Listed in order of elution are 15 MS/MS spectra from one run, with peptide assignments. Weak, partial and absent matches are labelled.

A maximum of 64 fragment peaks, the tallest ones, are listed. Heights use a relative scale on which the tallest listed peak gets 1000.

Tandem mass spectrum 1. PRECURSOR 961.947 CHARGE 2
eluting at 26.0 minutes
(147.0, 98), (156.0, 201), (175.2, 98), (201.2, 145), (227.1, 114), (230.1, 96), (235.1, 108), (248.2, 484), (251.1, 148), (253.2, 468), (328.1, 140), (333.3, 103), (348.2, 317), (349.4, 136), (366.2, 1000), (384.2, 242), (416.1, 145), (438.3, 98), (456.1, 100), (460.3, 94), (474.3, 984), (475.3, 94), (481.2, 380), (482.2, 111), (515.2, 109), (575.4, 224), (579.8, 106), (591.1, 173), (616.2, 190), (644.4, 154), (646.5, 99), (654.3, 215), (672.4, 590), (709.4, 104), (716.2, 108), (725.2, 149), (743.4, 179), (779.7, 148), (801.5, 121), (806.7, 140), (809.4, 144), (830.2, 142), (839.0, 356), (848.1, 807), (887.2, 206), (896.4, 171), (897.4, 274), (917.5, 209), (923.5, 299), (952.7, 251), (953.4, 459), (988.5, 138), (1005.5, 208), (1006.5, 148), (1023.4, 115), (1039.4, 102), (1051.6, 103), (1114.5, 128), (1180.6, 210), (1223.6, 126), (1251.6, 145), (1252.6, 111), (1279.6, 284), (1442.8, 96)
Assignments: 147.0 -> y1 +K, 248.2 -> y2 +T, 474.3 -> y4 +PE, 575.4 -> y5 +T, 672.4 -> y6 +P, 809.4 -> y7 +H, 923.5 -> y8 +N, 1051.6 -> y9 +Q, 1180.6 -> y10 +E, 1279.6 -> y11 +V, 1442.8 -> y12 +Y, 848.1 -> y14^2 +HN[+0.9840], 366.2 -> b3 +DIH, 481.2 -> b4 +N[+0.9840], 644.4 -> b5 +Y, 743.4 -> b6 +V, 1114.5 -> b9 +EQN, 1251.6 -> b10 +H, 230.1 -> y2-18, 654.3 -> y6-18, 348.2 -> b3-18, 201.2 -> a2, 616.2 -> a5, 953.4 -> prec-18^2, 475.3 -> y4 iso1, 482.2 -> b4 iso1, 1252.6 -> b10 iso1
Possible peptides:
1) DIHN[+0.9840]YVEQNHPTPETK, secure, 99%
Modified residues: deamidation on N4; Bonds covered: 13 of 15; Order not fixed by the main ion series: D1-I2, P13-E14

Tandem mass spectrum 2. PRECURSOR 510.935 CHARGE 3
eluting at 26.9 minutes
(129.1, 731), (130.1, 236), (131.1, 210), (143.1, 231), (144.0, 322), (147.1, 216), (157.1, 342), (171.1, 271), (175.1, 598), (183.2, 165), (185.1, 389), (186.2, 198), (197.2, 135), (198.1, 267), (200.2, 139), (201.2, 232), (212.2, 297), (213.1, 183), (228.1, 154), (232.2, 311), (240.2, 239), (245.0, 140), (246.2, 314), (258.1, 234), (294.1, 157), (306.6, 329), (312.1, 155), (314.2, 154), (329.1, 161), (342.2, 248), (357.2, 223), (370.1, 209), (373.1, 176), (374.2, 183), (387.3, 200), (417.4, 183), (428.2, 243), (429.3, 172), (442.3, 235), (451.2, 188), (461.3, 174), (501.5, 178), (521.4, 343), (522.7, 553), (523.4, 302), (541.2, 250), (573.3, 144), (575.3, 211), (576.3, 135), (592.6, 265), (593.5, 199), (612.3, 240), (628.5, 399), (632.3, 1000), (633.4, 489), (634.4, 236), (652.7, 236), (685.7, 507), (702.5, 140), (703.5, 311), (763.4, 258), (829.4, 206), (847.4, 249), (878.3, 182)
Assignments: 147.1 -> y1 +K, 246.2 -> y2 +V, 374.2 -> y4 +GA, 575.3 -> y6 +SN, 632.3 -> y7 +G, 703.5 -> y8 +A, 847.4 -> y10 +GS, 185.1 -> b2 +LA, 314.2 -> b3 +E, 442.3 -> b4 +Q, 541.2 -> b5 +V, 612.3 -> b6 +A, 129.1 -> y1-18, 357.2 -> y4-17, 157.1 -> a2, 633.4 -> y7 iso1
Possible peptides:
1) LAEQVAAGSAGSNGAVK selected as M+1, secure, 99%
Modified residues: none; Bonds covered: 12 of 16; Order not fixed by the main ion series: L1-A2, G8-S9, S12-N13, G14-A15

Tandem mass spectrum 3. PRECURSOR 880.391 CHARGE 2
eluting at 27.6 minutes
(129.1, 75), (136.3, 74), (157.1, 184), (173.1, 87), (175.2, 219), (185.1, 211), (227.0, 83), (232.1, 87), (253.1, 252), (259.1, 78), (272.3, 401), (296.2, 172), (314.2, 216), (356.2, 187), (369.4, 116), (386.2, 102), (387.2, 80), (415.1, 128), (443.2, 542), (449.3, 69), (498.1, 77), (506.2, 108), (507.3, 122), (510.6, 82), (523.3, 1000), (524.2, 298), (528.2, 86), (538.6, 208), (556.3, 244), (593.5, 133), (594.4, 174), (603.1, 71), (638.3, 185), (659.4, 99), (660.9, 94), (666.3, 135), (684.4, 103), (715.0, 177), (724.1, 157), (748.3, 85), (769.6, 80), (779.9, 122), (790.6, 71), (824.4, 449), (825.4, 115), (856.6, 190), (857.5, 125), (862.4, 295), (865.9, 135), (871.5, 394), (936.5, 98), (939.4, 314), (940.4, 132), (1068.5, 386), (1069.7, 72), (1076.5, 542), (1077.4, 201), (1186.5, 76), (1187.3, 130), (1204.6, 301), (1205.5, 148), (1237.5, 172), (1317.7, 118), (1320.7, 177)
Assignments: 175.2 -> y1 +R, 272.3 -> y2 +P, 386.2 -> y3 +N, 523.3 -> y4 +H, 638.3 -> y5 +D, 824.4 -> y6 +W, 939.4 -> y7 +D, 1076.5 -> y8 +H, 1204.6 -> y9 +Q, 603.1 -> y9^2, 1317.7 -> y10 +I, 659.4 -> y10^2, 724.1 -> y11^2 +Q[+0.9840], 185.1 -> b2 +SP, 314.2 -> b3 +E, 443.2 -> b4 +Q[+0.9840], 556.3 -> b5 +I, 684.4 -> b6 +Q, 936.5 -> b8 +HD, 1237.5 -> b10 +WD, 506.2 -> y4-17, 1186.5 -> y9-18, 715.0 -> y11-18^2, 296.2 -> b3-18, 666.3 -> b6-18, 157.1 -> a2 or y1-18, 871.5 -> prec-18^2, 524.2 -> y4 iso1, 825.4 -> y6 iso1, 940.4 -> y7 iso1, 1077.4 -> y8 iso1, 1205.5 -> y9 iso1
Possible peptides:
1) SPEQ[+0.9840]IQHDWDHNPR, secure, 99%
Modified residues: deamidation on Q4; Bonds covered: 12 of 13; Order not fixed by the main ion series: S1-P2

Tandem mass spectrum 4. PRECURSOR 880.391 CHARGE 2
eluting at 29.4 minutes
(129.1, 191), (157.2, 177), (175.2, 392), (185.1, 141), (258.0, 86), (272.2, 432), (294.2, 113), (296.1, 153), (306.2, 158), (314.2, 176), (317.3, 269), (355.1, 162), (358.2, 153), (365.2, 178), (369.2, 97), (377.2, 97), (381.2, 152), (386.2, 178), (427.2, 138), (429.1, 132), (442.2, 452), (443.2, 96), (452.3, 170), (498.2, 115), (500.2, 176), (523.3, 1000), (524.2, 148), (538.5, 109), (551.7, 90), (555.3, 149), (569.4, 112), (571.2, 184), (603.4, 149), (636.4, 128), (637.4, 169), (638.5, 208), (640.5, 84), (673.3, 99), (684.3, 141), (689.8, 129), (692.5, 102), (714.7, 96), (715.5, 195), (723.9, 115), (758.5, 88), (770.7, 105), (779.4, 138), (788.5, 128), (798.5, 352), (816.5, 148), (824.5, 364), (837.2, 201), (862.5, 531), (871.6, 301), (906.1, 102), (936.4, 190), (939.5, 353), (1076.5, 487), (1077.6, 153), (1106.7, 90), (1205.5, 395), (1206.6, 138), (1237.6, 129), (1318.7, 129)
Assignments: 175.2 -> y1 +R, 272.2 -> y2 +P, 386.2 -> y3 +N, 523.3 -> y4 +H, 824.5 -> y6 +WD, 939.5 -> y7 +D, 1076.5 -> y8 +H, 1205.5 -> y9 +Q[+0.9840], 603.4 -> y9^2, 1318.7 -> y10 +I, 723.9 -> y11^2 +Q, 788.5 -> y12^2 +E, 837.2 -> y13^2 +P, 185.1 -> b2 +SP, 314.2 -> b3 +E, 442.2 -> b4 +Q, 555.3 -> b5 +I, 684.3 -> b6 +Q[+0.9840], 936.4 -> b8 +HD, 1237.6 -> b10 +WD, 369.2 -> y3-17, 296.1 -> b3-18, 157.2 -> a2 or y1-18, 871.6 -> prec-18^2, 443.2 -> b4 iso1, 524.2 -> y4 iso1, 1077.6 -> y8 iso1, 1206.6 -> y9 iso1
Possible peptides:
1) SPEQIQ[+0.9840]HDWDHNPR, secure, 99%
Modified residues: deamidation on Q6; Bonds covered: 12 of 13; Order not fixed by the main ion series: W9-D10

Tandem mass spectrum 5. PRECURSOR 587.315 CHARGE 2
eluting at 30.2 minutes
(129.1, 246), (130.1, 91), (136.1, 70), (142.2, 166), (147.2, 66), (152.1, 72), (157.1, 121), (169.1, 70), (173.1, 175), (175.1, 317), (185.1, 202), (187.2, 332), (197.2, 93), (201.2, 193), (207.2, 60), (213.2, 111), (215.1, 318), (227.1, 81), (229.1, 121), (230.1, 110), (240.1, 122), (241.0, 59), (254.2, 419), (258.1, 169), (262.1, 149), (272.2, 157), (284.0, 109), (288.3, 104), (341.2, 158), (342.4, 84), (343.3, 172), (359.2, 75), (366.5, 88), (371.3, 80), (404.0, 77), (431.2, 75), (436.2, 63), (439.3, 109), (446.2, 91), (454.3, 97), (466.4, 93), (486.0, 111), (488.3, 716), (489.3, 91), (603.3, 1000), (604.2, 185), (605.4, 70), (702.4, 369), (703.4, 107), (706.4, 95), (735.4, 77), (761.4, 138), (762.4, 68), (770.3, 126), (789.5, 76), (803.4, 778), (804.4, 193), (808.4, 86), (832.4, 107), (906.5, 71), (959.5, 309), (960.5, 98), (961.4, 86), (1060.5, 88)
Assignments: 175.1 -> y1 +R, 431.2 -> y5, 488.3 -> y6 +G, 603.3 -> y7 +N[+0.9840], 702.4 -> y8 +V, 803.4 -> y9 +T, 959.5 -> y11 +GV, 1060.5 -> y12 +T, 215.1 -> b2 +LT, 272.2 -> b3 +G, 371.3 -> b4 +V, 157.1 -> y1-18, 229.1 -> y2-17, 197.2 -> b2-18, 254.2 -> b3-18, 454.3 -> b5-18, 187.2 -> a2, 343.3 -> a4, 489.3 -> y6 iso1, 604.2 -> y7 iso1, 703.4 -> y8 iso1, 804.4 -> y9 iso1, 960.5 -> y11 iso1
Possible peptides:
1) LTGVTVN[+0.9840]GGGAAR, secure, 98%
Modified residues: deamidation on N7; Bonds covered: 9 of 12; Order not fixed by the main ion series: G9-A12

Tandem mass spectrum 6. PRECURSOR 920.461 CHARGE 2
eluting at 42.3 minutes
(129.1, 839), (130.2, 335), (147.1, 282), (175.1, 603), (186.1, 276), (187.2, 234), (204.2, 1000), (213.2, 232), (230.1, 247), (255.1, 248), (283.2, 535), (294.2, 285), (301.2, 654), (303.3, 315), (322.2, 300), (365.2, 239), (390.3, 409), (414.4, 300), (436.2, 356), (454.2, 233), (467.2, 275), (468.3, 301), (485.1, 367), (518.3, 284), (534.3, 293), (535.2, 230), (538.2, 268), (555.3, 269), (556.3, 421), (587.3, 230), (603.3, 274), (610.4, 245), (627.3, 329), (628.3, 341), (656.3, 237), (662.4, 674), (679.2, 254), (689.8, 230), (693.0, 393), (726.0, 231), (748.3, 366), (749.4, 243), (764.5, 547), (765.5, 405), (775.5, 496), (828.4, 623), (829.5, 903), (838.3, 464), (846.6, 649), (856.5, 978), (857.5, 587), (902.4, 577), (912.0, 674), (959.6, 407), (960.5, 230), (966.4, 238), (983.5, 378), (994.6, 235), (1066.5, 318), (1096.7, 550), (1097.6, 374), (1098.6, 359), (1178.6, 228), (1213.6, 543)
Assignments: 147.1 -> y1 +K, 204.2 -> y2 +G, 303.3 -> y3 +V, 390.3 -> y4 +S, 518.3 -> y6 +GA, 662.4 -> y8 +GS, 775.5 -> y9 +L, 846.6 -> y10 +A, 959.6 -> y11 +L, 1096.7 -> y12 +H, 856.5 -> y18^2, 129.1 -> b2 +AG, 230.1 -> b3 +T, 994.6 -> b10, 1178.6 -> b12 +AL, 726.0 -> b16^2, 186.1 -> y2-18, 587.3 -> y7-18, 213.2 -> b3-17, 627.3 -> b7-18, 628.3 -> b7-17, 960.5 -> y11 iso1, 1097.6 -> y12 iso1
Possible peptides:
1) AGTDGNQ[+0.9840]VHLALGSGASVGK, favoured, 70%
2) AGTDGN[+0.9840]QVHLALGSGASVGK, outside chance, 25%

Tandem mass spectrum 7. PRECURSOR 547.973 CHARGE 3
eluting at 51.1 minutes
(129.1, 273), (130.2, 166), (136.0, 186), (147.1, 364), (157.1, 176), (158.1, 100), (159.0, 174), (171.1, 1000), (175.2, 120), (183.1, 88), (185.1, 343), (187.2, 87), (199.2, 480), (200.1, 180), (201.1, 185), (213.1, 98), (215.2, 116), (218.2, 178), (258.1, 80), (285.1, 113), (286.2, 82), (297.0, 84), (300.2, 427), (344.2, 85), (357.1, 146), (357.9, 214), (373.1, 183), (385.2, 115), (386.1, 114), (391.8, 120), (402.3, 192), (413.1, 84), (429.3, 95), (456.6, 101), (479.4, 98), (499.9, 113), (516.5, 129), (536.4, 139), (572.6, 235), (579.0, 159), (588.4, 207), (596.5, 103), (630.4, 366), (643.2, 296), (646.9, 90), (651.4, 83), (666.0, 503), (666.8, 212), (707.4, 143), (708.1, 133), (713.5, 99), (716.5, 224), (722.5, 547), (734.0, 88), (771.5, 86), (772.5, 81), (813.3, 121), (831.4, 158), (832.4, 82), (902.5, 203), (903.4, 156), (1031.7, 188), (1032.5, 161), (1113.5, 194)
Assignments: 147.1 -> y1 +K, 218.2 -> y2 +A, 402.3 -> y4 +AL, 588.4 -> y6 +GE, 716.5 -> y7 +K, 831.4 -> y8 +D, 902.5 -> y9 +A, 1031.7 -> y10 +Q[+0.9840], 516.5 -> y10^2, 630.4 -> y12^2 +DL, 666.0 -> y13^2 +A, 199.2 -> b2 +VV, 201.1 -> y2-17, 171.1 -> a2, 722.5 -> y14^2 or b7-18, 832.4 -> y8 iso1
Possible peptides:
1) VVIADLQ[+0.9840]ADKGEALAK, probable, 95%
Modified residues: deamidation on Q7; Bonds covered: 11 of 15; Order not fixed by the main ion series: D5-L6, G11-E12, A13-L14

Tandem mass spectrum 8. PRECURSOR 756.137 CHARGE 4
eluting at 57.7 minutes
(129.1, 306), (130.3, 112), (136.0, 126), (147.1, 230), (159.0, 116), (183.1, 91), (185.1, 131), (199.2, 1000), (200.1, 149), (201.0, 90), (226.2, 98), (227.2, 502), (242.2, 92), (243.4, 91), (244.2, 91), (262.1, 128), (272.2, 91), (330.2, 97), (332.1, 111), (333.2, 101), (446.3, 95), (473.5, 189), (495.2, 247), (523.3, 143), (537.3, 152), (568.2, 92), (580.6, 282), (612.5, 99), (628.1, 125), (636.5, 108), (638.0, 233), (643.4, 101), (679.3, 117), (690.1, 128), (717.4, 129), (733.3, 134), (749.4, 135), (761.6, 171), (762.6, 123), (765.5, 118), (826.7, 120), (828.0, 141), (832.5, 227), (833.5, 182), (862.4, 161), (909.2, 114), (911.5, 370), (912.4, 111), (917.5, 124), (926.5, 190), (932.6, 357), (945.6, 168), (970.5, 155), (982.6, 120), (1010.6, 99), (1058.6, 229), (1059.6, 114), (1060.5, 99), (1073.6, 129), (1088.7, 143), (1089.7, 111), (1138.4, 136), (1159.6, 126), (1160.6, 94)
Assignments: 147.1 -> y1 +K, 262.1 -> y2 +N[+0.9840], 333.2 -> y3 +A, 446.3 -> y4 +L, 717.4 -> y7 +AAE, 1159.6 -> y12, 580.6 -> y12^2, 638.0 -> y13^2 +D, 826.7 -> y16^2 +ETM[+15.9949], 862.4 -> y17^2 +A, 982.6 -> y19^2 +IQ, 970.5 -> y28^3, 227.2 -> b2 +IL, 749.4 -> b7, 1058.6 -> b10 +PLV, 129.1 -> y1-18, 199.2 -> a2, 1088.7 -> y21^2 or y11, 1059.6 -> b10 iso1, 1160.6 -> y12 iso1
Possible peptides:
1) ILAEANHPLVIQAETM[+15.9949]DAGADKAAELAN[+0.9840]K, secure, 98%
Modified residues: oxidation on M16 and deamidation on N28; Bonds covered: 13 of 28; Order not fixed by the main ion series: A3-H7, P8-V10, I11-Q12, E14-M16, A18-K22, A23-E25

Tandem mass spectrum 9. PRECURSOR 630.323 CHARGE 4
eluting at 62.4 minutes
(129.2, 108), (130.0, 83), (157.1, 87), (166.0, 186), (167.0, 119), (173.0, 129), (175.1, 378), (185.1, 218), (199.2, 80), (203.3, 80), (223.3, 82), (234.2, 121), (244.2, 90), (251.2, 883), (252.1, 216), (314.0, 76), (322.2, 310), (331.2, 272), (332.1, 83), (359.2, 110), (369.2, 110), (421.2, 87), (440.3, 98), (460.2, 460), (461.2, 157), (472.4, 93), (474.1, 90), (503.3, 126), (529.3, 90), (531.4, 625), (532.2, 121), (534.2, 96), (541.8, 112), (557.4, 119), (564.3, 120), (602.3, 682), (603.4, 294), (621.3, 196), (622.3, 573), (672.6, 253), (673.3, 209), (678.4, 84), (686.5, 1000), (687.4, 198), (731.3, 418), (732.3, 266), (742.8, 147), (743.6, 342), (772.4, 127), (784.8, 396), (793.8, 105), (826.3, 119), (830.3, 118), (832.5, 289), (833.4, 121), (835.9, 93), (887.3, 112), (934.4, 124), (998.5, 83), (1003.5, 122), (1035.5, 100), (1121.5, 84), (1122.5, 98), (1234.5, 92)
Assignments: 175.1 -> y1 +R, 331.2 -> y3 +GV, 460.2 -> y4 +E, 531.4 -> y5 +A, 602.3 -> y6 +A, 731.3 -> y7 +E, 832.5 -> y8 +T, 251.2 -> b2 +LH, 322.2 -> b3 +A, 421.2 -> b4 +V, 534.2 -> b5 +L, 1003.5 -> b9, 686.5 -> b13^2, 742.8 -> b14^2 +L, 157.1 -> y1-18, 461.2 -> y4 iso1, 532.2 -> y5 iso1, 603.4 -> y6 iso1, 833.4 -> y8 iso1
Possible peptides:
1) LHAVLDNCHPSAILTTTEAAEGVR, secure, 99%
Modified residues: none; Bonds covered: 14 of 23; Order not fixed by the main ion series: L1-H2, D6-H9, P10-I13, G22-V23

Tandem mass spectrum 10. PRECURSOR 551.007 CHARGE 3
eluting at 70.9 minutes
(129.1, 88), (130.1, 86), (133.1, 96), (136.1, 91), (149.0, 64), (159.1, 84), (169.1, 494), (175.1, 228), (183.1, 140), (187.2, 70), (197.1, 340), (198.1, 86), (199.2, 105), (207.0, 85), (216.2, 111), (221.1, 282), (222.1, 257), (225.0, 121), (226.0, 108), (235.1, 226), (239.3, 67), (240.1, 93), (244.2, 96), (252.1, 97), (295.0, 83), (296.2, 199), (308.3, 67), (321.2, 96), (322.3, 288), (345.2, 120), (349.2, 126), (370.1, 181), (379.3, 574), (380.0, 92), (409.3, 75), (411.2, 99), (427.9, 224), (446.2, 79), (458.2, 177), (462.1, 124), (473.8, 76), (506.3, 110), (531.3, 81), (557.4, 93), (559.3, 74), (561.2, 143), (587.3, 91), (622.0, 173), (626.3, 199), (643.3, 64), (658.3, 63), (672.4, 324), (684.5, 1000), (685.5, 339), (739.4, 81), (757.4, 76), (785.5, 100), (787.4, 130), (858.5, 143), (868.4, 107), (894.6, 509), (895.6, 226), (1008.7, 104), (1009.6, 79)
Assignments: 175.1 -> y1 +R, 587.3 -> y5, 684.5 -> y6 +P, 894.6 -> y8 +PI, 1008.7 -> y9 +N, 622.0 -> y11^2 +PH, 197.1 -> b2 +PV, 296.2 -> b3 +V, 409.3 -> b4 +L, 506.3 -> b5 +P, 643.3 -> b6 +H, 322.3 -> b6^2, 757.4 -> b7 +N, 379.3 -> b7^2, 427.9 -> b8^2 +P, 169.1 -> a2, 739.4 -> b7-18 or b14^2, 685.5 -> y6 iso1, 895.6 -> y8 iso1, 1009.6 -> y9 iso1
Possible peptides:
1) PVVLPHNPIPTVLVR, secure, 99%
Modified residues: none; Bonds covered: 10 of 14; Order not fixed by the main ion series: P1-V2, T11-V14

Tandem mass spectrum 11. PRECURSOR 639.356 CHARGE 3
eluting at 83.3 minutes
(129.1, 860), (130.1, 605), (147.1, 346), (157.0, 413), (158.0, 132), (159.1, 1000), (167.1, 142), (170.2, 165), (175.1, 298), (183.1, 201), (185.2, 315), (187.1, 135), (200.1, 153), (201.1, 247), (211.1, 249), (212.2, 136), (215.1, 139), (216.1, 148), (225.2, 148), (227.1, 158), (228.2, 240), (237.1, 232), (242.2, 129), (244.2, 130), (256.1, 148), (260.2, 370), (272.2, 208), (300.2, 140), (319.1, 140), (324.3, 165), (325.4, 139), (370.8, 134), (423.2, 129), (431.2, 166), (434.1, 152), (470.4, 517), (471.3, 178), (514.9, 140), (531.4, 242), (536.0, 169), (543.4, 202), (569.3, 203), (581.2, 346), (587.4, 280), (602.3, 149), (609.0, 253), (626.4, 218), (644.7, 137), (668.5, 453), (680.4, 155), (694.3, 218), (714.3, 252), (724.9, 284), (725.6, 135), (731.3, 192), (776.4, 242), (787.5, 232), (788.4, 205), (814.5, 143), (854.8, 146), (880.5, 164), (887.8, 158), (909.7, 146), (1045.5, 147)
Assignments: 147.1 -> y1 +K, 260.2 -> y2 +L, 470.4 -> y4 +PL, 569.3 -> y5 +V, 668.5 -> y6 +V, 725.6 -> y7 +G, 185.2 -> b2 +PS, 256.1 -> b3 +A, 129.1 -> y1-18, 242.2 -> y2-18, 167.1 -> b2-18, 157.0 -> a2, 228.2 -> a3, 159.1 -> Imm-W, 471.3 -> y4 iso1
Possible peptides:
1) PSATYLWEDKGVVPLLK, secure, 99%
Modified residues: none; Bonds covered: 8 of 16; Order not fixed by the main ion series: P1-S2, T4-K10, P14-L15

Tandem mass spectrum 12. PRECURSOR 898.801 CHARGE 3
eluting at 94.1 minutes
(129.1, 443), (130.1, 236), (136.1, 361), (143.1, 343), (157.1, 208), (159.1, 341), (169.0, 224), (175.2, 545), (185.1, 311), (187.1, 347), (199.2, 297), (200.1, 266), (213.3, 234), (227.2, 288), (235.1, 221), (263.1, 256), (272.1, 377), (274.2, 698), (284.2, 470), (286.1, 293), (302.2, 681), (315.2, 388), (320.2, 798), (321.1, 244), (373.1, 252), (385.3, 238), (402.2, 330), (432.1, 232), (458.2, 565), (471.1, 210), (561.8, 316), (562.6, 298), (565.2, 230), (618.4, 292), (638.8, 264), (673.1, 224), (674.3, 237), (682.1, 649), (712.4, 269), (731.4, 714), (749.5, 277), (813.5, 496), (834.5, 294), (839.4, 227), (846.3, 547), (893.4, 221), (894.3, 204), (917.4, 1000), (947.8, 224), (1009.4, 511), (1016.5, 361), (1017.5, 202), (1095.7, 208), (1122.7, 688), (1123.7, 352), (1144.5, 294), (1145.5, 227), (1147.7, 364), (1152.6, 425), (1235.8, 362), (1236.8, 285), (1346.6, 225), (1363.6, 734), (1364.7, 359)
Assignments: 175.2 -> y1 +R, 458.2 -> y3 +PW, 674.3 -> y5 +SE, 731.4 -> y6 +G, 846.3 -> y7 +N[+0.9840], 917.4 -> y8 +A, 1016.5 -> y9 +V, 1144.5 -> y11 +GA, 1346.6 -> y13 +SD, 185.1 -> b2 +IA, 712.4 -> b6, 813.5 -> b7 +T, 1009.4 -> b9 +PV, 1122.7 -> b10 +I, 561.8 -> b10^2, 1235.8 -> b11 +I, 618.4 -> b11^2, 834.5 -> y16-18^2, 157.1 -> y1-18 or a2, 136.1 -> Imm-Y, 159.1 -> Imm-W, 1017.5 -> y9 iso1, 1123.7 -> b10 iso1, 1145.5 -> y11 iso1, 1236.8 -> b11 iso1
Possible peptides:
1) IAINYHTPVIILSDGAVAN[+0.9840]GSEPWR, secure, 99%
Modified residues: deamidation on N19; Bonds covered: 15 of 24; Order not fixed by the main ion series: I1-A2, I3-H6, P8-V9, S13-D14, G15-A16, S21-E22, P23-W24

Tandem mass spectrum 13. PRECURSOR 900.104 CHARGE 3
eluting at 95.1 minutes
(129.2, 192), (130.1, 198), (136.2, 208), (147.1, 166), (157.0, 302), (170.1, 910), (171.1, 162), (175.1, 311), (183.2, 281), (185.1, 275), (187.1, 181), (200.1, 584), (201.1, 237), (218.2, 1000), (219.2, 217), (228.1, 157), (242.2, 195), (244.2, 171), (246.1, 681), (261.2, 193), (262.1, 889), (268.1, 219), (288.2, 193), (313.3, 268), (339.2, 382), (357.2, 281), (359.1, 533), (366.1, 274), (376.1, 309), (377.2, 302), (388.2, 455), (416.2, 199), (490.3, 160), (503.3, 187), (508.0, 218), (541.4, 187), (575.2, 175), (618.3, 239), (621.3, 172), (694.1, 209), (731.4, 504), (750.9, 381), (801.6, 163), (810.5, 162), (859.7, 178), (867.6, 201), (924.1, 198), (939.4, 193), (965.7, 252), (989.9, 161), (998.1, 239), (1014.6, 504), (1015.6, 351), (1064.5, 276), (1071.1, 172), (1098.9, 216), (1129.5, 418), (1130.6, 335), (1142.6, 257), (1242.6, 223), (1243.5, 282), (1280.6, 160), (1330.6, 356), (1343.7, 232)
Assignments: 147.1 -> y1 +K, 218.2 -> y2 +A, 388.2 -> y4 +GI, 503.3 -> y5 +D, 1014.6 -> y11, 508.0 -> y11^2, 1129.5 -> y12 +N[+0.9840], 1242.6 -> y13 +I, 1343.7 -> y14 +T, 867.6 -> y17^2 +DM[+15.9949]Q, 924.1 -> y18^2 +L, 1071.1 -> y20^2 +FF, 246.1 -> b2 +NM, 359.1 -> b3 +I, 1098.9 -> b20^2, 129.2 -> y1-18, 200.1 -> y2-18, 313.3 -> y3-18, 939.4 -> y10-18, 228.1 -> b2-18, 1015.6 -> y11 iso1, 1130.6 -> y12 iso1
Possible peptides:
1) NMIQAFFLDM[+15.9949]QTIN[+0.9840]GGGSRPDGIAK, probable, 95%
Modified residues: oxidation on M10 and deamidation on N14; Bonds covered: 13 of 24; Order not fixed by the main ion series: N1-M2, Q4-A5, D9-Q11, G15-P20, G22-I23

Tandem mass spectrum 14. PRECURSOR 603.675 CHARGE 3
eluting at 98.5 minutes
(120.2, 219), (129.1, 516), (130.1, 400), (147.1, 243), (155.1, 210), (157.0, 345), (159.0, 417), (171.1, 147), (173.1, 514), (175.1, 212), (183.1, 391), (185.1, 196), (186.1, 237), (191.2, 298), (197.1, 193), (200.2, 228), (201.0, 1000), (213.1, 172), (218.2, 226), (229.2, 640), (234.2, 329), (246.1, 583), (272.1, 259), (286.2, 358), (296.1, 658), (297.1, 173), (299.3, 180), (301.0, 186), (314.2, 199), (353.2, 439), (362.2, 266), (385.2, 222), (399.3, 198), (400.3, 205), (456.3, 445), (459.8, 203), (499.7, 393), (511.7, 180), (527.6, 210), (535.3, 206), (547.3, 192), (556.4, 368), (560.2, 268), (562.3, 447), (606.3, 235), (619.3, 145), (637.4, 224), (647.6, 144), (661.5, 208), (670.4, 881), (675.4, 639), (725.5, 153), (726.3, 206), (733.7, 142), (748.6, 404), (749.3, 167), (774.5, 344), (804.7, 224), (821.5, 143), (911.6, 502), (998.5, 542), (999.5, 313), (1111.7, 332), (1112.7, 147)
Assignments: 147.1 -> y1 +K, 234.2 -> y2 +S, 362.2 -> y4 +GA, 562.3 -> y6 +SI, 675.4 -> y7 +I, 774.5 -> y8 +V, 911.6 -> y9 +H, 456.3 -> y9^2, 998.5 -> y10 +S, 499.7 -> y10^2, 1111.7 -> y11 +L, 556.4 -> y11^2, 606.3 -> y12^2 +V, 670.4 -> y13^2 +E, 748.6 -> y15^2 +GV, 201.0 -> b2 +EA, 314.2 -> b3 +L, 129.1 -> y1-18, 547.3 -> y11-18^2, 661.5 -> y13-18^2, 183.1 -> b2-18, 353.2 -> b4-18, 173.1 -> a2, 286.2 -> a3, 999.5 -> y10 iso1, 1112.7 -> y11 iso1
Possible peptides:
1) EALGVEVLSHVISIGASK, secure, 99%
Modified residues: none; Bonds covered: 13 of 17; Order not fixed by the main ion series: E1-A2, G4-V5, S13-I14, G15-A16

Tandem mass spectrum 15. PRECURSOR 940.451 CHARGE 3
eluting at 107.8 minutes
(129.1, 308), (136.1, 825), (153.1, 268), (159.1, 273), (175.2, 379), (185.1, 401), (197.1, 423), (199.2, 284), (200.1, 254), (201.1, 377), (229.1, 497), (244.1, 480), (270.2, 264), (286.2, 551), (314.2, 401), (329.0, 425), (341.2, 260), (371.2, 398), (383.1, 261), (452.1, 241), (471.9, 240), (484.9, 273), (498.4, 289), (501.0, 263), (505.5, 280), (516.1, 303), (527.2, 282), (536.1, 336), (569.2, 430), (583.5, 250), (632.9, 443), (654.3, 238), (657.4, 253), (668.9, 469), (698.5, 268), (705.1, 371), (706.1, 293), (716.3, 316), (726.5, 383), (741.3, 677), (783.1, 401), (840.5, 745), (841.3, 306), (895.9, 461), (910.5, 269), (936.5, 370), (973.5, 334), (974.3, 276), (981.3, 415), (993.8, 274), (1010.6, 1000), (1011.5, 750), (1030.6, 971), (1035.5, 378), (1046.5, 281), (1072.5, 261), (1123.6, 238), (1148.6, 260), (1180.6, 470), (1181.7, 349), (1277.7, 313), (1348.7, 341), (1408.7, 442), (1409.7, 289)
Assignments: 175.2 -> y1 +R, 654.3 -> y5, 741.3 -> y6 +S, 371.2 -> y6^2, 840.5 -> y7 +V, 1010.6 -> y9 +GL, 1123.6 -> y10 +L, 1180.6 -> y11 +G, 1408.7 -> y13 +PM, 705.1 -> y13^2, 452.1 -> b8^2, 973.5 -> b9 +A, 569.2 -> b10^2 +Y, 632.9 -> b11^2 +Q, 229.1 -> b2-18, 136.1 -> Imm-Y, 841.3 -> y7 iso1, 1011.5 -> y9 iso1, 1181.7 -> y11 iso1, 1409.7 -> y13 iso1
Possible peptides:
1) VFAM[+15.9949]HN[+0.9840]GQAYQFPMGLGLVSQFFGR, uncertain, 55%
2) VFAM[+15.9949]HNGQ[+0.9840]AYQFPMGLGLVSQFFGR, uncertain, 40%

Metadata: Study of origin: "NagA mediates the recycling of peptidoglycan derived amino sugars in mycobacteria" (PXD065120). The origin of the sample is Mycolicibacterium smegmatis. The sample: material: whole cells; medium: Middlebrook 7H9; time: mid-exponential phase (OD600 0.8); genotype: nagA deletion mutant. Proteolytic enzyme: trypsin. Mass spectrometer used: Orbitrap Fusion. Fragment m/z values are accurate only to about 0.5.